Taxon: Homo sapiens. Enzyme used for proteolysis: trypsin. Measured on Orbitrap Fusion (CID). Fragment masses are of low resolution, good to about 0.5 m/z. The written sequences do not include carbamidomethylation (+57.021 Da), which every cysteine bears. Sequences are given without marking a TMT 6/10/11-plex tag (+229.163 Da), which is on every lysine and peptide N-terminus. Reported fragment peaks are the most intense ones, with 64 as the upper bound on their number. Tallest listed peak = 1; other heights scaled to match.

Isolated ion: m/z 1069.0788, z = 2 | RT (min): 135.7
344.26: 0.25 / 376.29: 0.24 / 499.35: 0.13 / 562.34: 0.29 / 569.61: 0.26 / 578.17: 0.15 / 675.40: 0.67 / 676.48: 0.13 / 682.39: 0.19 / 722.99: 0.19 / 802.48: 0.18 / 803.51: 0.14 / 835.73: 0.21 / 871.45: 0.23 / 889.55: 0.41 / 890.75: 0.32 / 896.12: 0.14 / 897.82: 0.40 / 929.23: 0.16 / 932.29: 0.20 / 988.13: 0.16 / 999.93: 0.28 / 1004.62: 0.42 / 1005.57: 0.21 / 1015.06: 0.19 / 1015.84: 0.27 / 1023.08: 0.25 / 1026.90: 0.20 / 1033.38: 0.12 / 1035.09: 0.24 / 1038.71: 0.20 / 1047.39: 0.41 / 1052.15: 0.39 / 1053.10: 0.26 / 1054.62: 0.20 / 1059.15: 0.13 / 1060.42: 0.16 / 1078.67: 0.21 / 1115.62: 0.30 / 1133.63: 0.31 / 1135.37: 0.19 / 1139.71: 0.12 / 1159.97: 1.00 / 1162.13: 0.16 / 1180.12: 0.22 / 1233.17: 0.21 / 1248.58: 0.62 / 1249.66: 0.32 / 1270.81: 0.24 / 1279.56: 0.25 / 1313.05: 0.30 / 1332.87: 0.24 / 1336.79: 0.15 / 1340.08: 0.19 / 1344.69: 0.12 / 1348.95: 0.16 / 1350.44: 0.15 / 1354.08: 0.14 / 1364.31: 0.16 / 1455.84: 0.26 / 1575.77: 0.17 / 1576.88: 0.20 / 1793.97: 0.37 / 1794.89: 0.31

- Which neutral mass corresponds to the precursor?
  Result 2136.143 Da; calc: (m/z − 1.00728) × 2.

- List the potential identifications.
  NPQLCYQDTILWK - near certain

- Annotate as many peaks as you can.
  b1	344.26
y1	376.29
y2	562.34
y3	675.40
y3 iso1	676.48
b4	682.39
y5	889.55
y12++	897.82
y6	1004.62
b6	1005.57
parent-H2O++	1060.42
b7-H2O or y7-NH3	1115.62
b7	1133.63
b8	1248.58
b8 iso1	1249.66
y9	1455.84
b11	1575.77
b11 iso1	1576.88
y12	1793.97
y12 iso1	1794.89

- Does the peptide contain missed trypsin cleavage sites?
  No.